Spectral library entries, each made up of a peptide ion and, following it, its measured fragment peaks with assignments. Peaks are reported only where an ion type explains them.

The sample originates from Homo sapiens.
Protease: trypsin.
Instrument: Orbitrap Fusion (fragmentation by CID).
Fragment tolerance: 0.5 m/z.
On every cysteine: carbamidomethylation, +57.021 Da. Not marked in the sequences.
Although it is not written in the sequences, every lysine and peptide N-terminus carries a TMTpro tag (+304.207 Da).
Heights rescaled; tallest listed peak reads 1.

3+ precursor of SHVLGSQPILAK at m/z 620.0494
399.77   0.122 = b5²⁺
423.38   0.762 = y5²⁺
434.23   0.092 = b6-H2O²⁺ or y1-NH3
451.23   0.520 = y1
452.11   0.205 = y1 M+1
507.32   1.000 = b7²⁺
522.39   0.841 = y2
523.36   0.135 = y2 M+1
529.42   0.094 = b2
612.25   0.763 = b9²⁺
635.43   0.659 = y3
636.50   0.160 = y3 M+1
668.78   0.652 = b10²⁺
704.45   0.832 = b11²⁺
845.54   0.785 = y5
846.58   0.453 = y5 M+1
1013.59   0.334 = b7
1014.54   0.178 = b7 M+1
Certainty: almost certain, 99%

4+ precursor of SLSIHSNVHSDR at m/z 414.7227
175.14   0.099 = y1
317.95   0.555 = y8³⁺
377.24   0.388 = y3
392.23   0.153 = b1
407.75   0.331 = y7²⁺
476.44   1.000 = y8²⁺
505.43   0.170 = b2
522.47   0.228 = b7²⁺
532.87   0.108 = y9²⁺
563.01   0.126 = b8-H2O²⁺
567.43   0.071 = y10-H2O²⁺
572.02   0.401 = b8²⁺
574.41   0.181 = b3-H2O
576.56   0.138 = y10²⁺
592.35   0.331 = b3
593.30   0.093 = b3 M+1
687.49   0.068 = b4-H2O
705.52   0.127 = b4
814.37   0.060 = y7
Certainty: almost certain, 99%

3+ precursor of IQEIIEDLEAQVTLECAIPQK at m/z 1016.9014
675.52   0.060 = b3
676.45   1.000 = y3
677.49   0.245 = y3 M+1
730.06   0.035 = b10²⁺
789.64   0.075 = y4
790.58   0.022 = y4 M+1
843.65   0.142 = b12²⁺ or y5-NH3
885.18   0.081 = b13-H2O²⁺
901.54   0.027 = b5
941.79   0.251 = b14-H2O²⁺
950.74   0.059 = b14²⁺
1030.66   0.014 = b6
1095.35   0.065 = b16²⁺
1130.92   0.198 = b17²⁺
1149.70   0.020 = y7
1187.41   0.673 = b18²⁺
1258.88   0.049 = b8
1259.81   0.018 = b8 M+1
1387.88   0.073 = b9
1388.79   0.033 = b9 M+1
1458.89   0.065 = b10
1459.87   0.042 = b10 M+1
1586.97   0.067 = b11
1587.97   0.051 = b11 M+1
1686.04   0.064 = b12
1687.01   0.065 = b12 M+1
1900.15   0.015 = b14
Certainty: almost certain, 99%